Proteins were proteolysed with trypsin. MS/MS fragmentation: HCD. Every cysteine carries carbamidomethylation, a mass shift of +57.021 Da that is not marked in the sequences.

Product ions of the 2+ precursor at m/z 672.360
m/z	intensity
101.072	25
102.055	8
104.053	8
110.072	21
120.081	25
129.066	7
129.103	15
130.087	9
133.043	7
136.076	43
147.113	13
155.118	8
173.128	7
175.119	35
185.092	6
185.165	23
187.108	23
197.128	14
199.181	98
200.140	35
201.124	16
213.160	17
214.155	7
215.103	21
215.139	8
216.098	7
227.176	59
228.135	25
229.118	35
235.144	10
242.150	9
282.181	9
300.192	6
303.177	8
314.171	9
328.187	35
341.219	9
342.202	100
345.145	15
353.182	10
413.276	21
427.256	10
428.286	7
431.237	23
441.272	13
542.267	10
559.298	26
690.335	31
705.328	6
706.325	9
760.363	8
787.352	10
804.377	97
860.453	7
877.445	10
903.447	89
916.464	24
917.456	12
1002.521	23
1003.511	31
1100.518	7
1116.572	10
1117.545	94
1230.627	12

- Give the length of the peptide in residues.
  It has 12 residues.

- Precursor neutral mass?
  The value is 1342.705 Da, the product of (m/z − 1.00728) and 2.

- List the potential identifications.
  - ILDVVNMQGAQR (0.99)

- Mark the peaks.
  immonium Q (101.072), immonium M (104.053), internal-GA (129.066), y1 (175.119), internal-DV-CO (187.108), a2 (199.181), internal-LD-CO (201.124), internal-DV (215.103), b2 (227.176), internal-LD (229.118), y2 (303.177), internal-DVV (314.171), internal-LDV (328.187), b3 (342.202), a4 (413.276), internal-LDVV (427.256), y4 (431.237), b4 (441.272), y5-NH3 (542.267), y5 (559.298), y6 (690.335), y7-NH3 (787.352), y7 (804.377), y8 (903.447), y9 (1002.521), y10-NH3 (1100.518), y10 (1117.545), y11 (1230.627)